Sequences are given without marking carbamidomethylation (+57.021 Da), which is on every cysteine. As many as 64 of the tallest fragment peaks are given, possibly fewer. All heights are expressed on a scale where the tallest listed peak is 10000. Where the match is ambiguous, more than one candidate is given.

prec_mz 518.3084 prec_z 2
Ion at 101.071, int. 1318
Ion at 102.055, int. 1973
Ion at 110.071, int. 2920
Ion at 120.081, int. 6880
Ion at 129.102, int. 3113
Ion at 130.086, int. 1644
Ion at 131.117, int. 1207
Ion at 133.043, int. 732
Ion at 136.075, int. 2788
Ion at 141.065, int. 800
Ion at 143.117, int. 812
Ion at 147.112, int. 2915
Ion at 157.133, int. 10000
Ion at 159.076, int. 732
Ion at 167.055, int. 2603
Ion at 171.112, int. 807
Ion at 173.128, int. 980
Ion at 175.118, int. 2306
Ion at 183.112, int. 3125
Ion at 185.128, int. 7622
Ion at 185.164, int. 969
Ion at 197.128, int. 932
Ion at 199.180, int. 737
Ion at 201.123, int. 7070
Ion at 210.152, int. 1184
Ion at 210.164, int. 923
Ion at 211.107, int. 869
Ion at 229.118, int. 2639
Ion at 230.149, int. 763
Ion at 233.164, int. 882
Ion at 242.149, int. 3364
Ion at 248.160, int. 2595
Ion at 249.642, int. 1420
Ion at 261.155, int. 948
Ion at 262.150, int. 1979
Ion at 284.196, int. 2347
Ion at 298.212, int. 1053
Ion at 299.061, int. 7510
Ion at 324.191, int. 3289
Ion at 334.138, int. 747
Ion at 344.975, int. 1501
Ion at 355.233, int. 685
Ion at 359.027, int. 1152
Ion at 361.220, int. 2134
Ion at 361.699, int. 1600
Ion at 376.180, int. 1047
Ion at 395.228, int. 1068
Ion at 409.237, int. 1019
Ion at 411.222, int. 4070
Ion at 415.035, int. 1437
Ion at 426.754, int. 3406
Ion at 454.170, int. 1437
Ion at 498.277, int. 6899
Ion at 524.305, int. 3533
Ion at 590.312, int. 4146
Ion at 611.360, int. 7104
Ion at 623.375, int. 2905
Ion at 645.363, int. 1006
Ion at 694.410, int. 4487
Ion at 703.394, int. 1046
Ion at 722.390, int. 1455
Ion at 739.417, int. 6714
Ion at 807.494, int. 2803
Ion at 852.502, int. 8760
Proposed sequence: EVLAVIYTK [99%]
Mods: none | Precursor mass error: +1.0 ppm | Cleavages seen: 7 of 8 | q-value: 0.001
Peak identities:
147.112  y1
248.160  y2
411.222  y3
524.305  y4
623.375  y5
694.410  y6
807.494  y7
229.118  b2
129.102  y1-H2O
130.086  y1-NH3
230.149  y2-H2O
211.107  b2-H2O
324.191  b3-H2O
395.228  b4-H2O
102.055  a1
201.123  a2
284.196  VLA internal
136.075  immonium Y

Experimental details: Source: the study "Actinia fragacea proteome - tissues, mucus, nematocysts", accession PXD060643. Sample source (organism): Actinia fragacea. Recorded for this sample: extract: SDT buffer protein extract, trypsin digest. The digestion used trypsin. Data were collected on Q Exactive HF.